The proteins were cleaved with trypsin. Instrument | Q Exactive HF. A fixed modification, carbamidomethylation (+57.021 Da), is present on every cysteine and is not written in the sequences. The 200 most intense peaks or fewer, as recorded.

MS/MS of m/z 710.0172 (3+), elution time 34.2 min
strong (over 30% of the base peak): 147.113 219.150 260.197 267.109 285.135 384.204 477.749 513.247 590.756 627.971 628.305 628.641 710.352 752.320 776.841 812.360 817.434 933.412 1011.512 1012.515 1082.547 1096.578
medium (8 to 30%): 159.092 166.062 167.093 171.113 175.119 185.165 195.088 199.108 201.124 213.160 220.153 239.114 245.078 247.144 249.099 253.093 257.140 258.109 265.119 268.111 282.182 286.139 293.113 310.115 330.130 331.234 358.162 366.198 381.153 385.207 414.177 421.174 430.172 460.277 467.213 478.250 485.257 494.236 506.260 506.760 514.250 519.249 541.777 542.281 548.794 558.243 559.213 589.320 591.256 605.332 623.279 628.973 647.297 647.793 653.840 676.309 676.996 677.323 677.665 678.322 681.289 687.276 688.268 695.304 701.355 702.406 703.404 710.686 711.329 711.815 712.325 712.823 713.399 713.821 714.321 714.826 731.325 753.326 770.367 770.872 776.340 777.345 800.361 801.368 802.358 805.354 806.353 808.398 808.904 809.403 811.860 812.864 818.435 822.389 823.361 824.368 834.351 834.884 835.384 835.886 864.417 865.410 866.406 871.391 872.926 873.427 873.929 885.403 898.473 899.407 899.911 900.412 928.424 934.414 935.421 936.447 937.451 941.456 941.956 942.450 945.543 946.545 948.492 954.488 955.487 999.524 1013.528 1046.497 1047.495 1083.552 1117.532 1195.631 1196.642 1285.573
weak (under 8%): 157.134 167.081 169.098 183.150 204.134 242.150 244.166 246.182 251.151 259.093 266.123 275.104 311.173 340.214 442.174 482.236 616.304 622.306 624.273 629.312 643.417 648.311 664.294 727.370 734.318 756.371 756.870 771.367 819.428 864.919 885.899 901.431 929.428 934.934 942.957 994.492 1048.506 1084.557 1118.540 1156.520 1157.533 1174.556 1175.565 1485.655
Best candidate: VFHEYEQLAGHDIEEAIK
Posterior probability: 0.99
Competing matches: -
Modifications: none
Elemental formula: C96H142N24O31
Calculated mass: 2127.0273 Da
Error: +1.2 ppm
Measured neutral mass: 2127.030 Da
Peaks accounted for: y1 (147.113), internal-GH-CO (167.093), internal-GH (195.088), a2 (219.150), a2 13C (220.153), internal-HE-CO (239.114), internal-QL (242.150), b2 (247.144), internal-HE-H2O (249.099), internal-HD (253.093), internal-FH-CO (257.140), internal-EQ (258.109), internal-EE (259.093), y2 (260.197), internal-EY-CO (265.119), internal-AGH (266.123), internal-HE (267.109), internal-HE 13C (268.111), internal-EY-H2O (275.104), internal-FH (285.135), internal-FH 13C (286.139), internal-EY (293.113), internal-GHD (310.115), internal-EEA (330.130), y3 (331.234), internal-DIE (358.162), b3-H2O (366.198), internal-AGHD (381.153), b3 (384.204), b3 13C (385.207), internal-FHE (414.177), internal-YEQ (421.174), internal-HEY (430.172), y4 (460.277), b7²⁺ (467.213), y8²⁺ (477.749), y8²⁺ 13C (478.250), y9²⁺ (506.260), y9²⁺ 13C (506.760), b4 (513.247), b4 13C (514.250), y10²⁺ (541.777), y10²⁺ 13C (542.281), internal-HEYE (559.213), y5 (589.320), y16³⁺ (627.971), y16³⁺ 13C (628.305), y16³⁺ 13C2 (628.641), y16³⁺ 13C3 (628.973), a5 (648.311), y12-NH3²⁺ (653.840), b5 (676.309), y17³⁺ (676.996), y6 (702.406), y6 13C (703.404), b12²⁺ (713.821), b12²⁺ 13C (714.321), b12²⁺ 13C2 (714.826), b13²⁺ (770.367), b13²⁺ 13C (770.872), b13²⁺ 13C2 (771.367), b6 (805.354), b6 13C (806.353), y14²⁺ (808.398), y14²⁺ 13C (808.904), y14²⁺ 13C2 (809.403), y7 (817.434), y7 13C (818.435), b14²⁺ (834.884), b14²⁺ 13C (835.384), b14²⁺ 13C2 (835.886), y15-NH3²⁺ (864.417), y15-NH3²⁺ 13C (864.919), y15²⁺ (872.926), y15²⁺ 13C (873.427), y15²⁺ 13C2 (873.929), b15²⁺ (899.407), b15²⁺ 13C (899.911), b15²⁺ 13C2 (900.412), b7 (933.412), b7 13C (934.414), b16²⁺ (934.934), b7 13C2 (935.421), y16²⁺ (941.456), y16²⁺ 13C (941.956), y16²⁺ 13C2 (942.450), y16²⁺ 13C3 (942.957), y8 (954.488), y8 13C (955.487), y9-NH3 (994.492), y9 (1011.512), y9 13C (1012.515), b8 (1046.497), b8 13C (1047.495), b8 13C2 (1048.506), y10 (1082.547), y10 13C (1083.552), y10 13C2 (1084.557), b9 (1117.532), b9 13C (1118.540), b10-NH3 (1157.533), b10 (1174.556), b10 13C (1175.565), y11 (1195.631), y11 13C (1196.642)